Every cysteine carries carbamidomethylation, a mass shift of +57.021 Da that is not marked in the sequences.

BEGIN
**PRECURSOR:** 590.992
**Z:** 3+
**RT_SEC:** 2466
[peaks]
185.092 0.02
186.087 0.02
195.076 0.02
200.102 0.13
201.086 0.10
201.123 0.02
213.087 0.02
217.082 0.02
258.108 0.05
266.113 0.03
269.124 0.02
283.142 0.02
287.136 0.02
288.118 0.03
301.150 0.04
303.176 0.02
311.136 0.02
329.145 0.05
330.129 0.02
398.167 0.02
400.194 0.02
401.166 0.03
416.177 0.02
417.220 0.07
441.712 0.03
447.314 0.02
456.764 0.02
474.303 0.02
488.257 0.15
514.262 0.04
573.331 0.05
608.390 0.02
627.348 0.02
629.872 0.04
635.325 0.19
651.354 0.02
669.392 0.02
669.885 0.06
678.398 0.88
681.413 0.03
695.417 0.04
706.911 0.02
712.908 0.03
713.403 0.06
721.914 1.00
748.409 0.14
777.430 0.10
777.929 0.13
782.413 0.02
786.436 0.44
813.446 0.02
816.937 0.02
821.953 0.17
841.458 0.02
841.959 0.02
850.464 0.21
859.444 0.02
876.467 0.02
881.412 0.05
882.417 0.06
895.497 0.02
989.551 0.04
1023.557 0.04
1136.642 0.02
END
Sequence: AGAESPLRLQLFANAGR, probability 99%
Elemental formula: C77H127N25O23
Calculated mass: 1769.9537 Da
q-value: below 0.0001
Protein: Putative mitochondrial outer membrane beta-barrel protein (CTHT_0046540, G0S9N6)
Position in protein: 406-422
Neutral mass: 1769.954 Da
Residues whose order the peaks leave open: A15-R17
Assigned peaks: 303.176: y3 | 417.220: y4 | 488.257: y5 | 635.325: y6 | 748.409: y7 | 876.467: y8 | 989.551: y9 | 573.331: y10++ | 629.872: y11++ | 678.398: y12++ | 721.914: y13++ | 786.436: y14++ | 821.953: y15++ | 850.464: y16++ | 200.102: b3 | 329.145: b4 | 416.177: b5 | 782.413: b8 | 895.497: b9 | 1023.557: b10 | 1136.642: b11 | 400.194: y4-NH3 | 859.444: y8-NH3 | 669.885: y12-NH3++ | 712.908: y13-H2O++ | 713.403: y13-NH3++ | 777.430: y14-H2O++ | 777.929: y14-NH3++ | 813.446: y15-NH3++ | 841.458: y16-H2O++ | 841.959: y16-NH3++ | 311.136: b4-H2O | 398.167: b5-H2O | 301.150: a4 | 185.092: int(SP) | 186.087: int(AN) | 201.086: int(AE) | 217.082: int(ES) | 258.108: int(GAE) | 288.118: int(AES) | 608.390: int(PLRLQ)

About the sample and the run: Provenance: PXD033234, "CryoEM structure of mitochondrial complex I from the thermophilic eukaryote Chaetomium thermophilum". Material from Thermochaetoides thermophila was analysed. Sample conditions: material: purified mitochondrial complex I. Digestion enzyme: trypsin. Spectra from Orbitrap Fusion Lumos, fragmentation method HCD.